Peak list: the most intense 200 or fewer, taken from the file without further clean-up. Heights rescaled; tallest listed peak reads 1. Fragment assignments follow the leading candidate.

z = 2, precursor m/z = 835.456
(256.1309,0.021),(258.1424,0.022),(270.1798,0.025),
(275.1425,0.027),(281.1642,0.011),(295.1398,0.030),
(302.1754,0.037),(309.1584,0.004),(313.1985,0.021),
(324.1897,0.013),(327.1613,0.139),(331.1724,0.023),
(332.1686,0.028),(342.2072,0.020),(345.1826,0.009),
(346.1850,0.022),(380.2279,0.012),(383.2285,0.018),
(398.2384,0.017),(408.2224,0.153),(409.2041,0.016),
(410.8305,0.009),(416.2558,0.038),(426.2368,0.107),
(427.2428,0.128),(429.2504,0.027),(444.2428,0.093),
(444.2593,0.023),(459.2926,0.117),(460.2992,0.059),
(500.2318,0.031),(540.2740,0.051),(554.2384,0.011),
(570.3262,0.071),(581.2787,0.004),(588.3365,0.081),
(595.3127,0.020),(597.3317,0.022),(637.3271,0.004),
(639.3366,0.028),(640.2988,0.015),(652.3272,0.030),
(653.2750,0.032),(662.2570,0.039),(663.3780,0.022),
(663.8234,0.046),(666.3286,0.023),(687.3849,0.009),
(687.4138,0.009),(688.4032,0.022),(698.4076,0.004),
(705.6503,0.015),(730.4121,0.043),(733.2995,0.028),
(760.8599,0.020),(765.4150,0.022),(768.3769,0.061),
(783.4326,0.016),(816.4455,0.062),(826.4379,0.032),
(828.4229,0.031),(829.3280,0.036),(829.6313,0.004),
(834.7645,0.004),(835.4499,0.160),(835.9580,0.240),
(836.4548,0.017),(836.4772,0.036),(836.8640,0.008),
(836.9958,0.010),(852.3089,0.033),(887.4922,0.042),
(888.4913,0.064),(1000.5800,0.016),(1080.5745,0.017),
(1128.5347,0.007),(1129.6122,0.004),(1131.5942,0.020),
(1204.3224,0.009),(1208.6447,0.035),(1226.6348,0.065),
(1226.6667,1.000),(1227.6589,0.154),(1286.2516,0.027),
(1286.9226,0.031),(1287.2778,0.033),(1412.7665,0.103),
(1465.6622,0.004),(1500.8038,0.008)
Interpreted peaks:
mz,ion
459.2926,y_4
588.3365,y_5 +E
687.4138,y_6 +V
816.4455,y_7 +E
887.4922,y_8 +A
1000.5800,y_9 +I
1129.6122,y_10 +E
1226.6667,y_11 +P
663.3780,y_12^2 +V
1412.7665,y_13 +S
258.1424,b_3 +GLS
345.1826,b_4 +S
444.2428,b_5 +V
783.4326,b_8 +PEI
570.3262,y_5-H2O
1208.6447,y_11-H2O
327.1613,b_4-H2O
426.2368,b_5-H2O
652.3272,b_7-H2O
765.4150,b_8-H2O
826.4379,prec-H2O^2
639.3366,internal PEIAEV
460.2992,y_4 13C
Sequence: GLSSVPEIAEVEPSKK
How sure: very strong
Formula: C73H124N18O26 | Calculated monoisotopic mass: 1668.8934 Da | Share of listed intensity explained: 49% | Bond coverage: 10 of 15 | Organism: Homo sapiens | Measured neutral mass: 1668.897 Da | Order not fixed by the main ion series: G1-S3, P13-K16

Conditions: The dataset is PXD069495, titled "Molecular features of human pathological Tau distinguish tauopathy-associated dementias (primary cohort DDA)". Sample species: Homo sapiens. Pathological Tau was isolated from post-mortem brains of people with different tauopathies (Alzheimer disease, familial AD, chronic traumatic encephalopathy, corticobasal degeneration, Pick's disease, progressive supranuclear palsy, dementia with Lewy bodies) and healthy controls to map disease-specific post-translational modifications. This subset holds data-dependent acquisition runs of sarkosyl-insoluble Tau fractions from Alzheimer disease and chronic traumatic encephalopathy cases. Cleavage enzyme: trypsin. The instrument used was timsTOF Pro.